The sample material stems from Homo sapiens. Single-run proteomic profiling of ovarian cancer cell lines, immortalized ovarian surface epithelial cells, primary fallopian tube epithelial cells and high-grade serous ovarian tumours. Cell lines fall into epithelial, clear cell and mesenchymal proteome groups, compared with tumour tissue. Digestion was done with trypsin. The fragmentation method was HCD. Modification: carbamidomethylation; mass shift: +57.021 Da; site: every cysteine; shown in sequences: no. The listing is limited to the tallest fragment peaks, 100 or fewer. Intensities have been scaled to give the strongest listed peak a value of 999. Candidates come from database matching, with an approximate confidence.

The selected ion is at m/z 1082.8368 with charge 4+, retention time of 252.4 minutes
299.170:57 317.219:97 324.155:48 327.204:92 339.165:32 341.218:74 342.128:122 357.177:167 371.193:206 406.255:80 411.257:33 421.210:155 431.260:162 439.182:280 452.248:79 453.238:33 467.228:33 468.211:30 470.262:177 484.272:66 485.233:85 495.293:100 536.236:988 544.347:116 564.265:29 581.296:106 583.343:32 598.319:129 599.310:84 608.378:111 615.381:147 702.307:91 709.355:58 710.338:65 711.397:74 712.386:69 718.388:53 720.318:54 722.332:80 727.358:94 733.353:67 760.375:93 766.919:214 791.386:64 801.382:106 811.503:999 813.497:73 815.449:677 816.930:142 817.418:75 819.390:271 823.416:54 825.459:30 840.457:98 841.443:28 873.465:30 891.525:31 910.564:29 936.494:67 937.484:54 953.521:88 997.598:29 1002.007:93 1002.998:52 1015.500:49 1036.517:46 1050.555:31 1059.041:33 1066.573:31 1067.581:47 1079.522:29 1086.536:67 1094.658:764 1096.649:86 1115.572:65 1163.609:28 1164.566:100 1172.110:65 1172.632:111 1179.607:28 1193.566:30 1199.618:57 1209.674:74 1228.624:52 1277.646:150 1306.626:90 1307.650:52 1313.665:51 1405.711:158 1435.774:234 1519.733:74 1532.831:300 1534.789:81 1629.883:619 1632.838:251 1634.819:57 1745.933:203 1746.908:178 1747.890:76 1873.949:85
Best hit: VNLSQDLEHQLQNIIQELNLEILPPPEDPSVPVALNIGK with an M+1 precursor, 85%
Chemical formula: C193H316N50O62
Calculated mass: 4326.3111 Da
Source protein: ATP-dependent RNA helicase A (DHX9, Q08211)
Location: 276-314
Protein's organism: Homo sapiens
Measured neutral mass: 4327.318 Da (M+1 peak)
Peak assignments: y3 at 317.22, y4 at 431.26, y5 at 544.35, y6 at 615.38, y8 at 811.50, y8^2 at 406.26, y9 at 910.56, y10 at 997.60, y11 at 1094.66, y12 at 1209.67, y14 at 1435.77, y14^2 at 718.39, y15 at 1532.83, y15^2 at 766.92, y16 at 1629.88, y16^2 at 815.45, b3 at 327.20, b9 at 1036.52, b10 at 1164.57, b11 at 1277.65, b12 at 1405.71, b13 at 1519.73, b13^2 at 760.38, b14 at 1632.84, b14^2 at 816.93, b15 at 1745.93, b15^2 at 873.47, b16 at 1873.95, b16^2 at 937.48, b17^2 at 1002.01, b19^2 at 1115.57, b20^2 at 1172.11, b20-17^2 at 1163.61, int. ALN at 299.17, int. PPE at 324.16, int. NII at 341.22, int. PED at 342.13, int. QDL at 357.18, int. IQE at 371.19, int. PPPE at 421.21, int. PPED at 439.18, int. ELNL at 470.26, int. QELN at 485.23, int. PVALN at 495.29, int. PPPED at 536.24, int. PVALNI at 608.38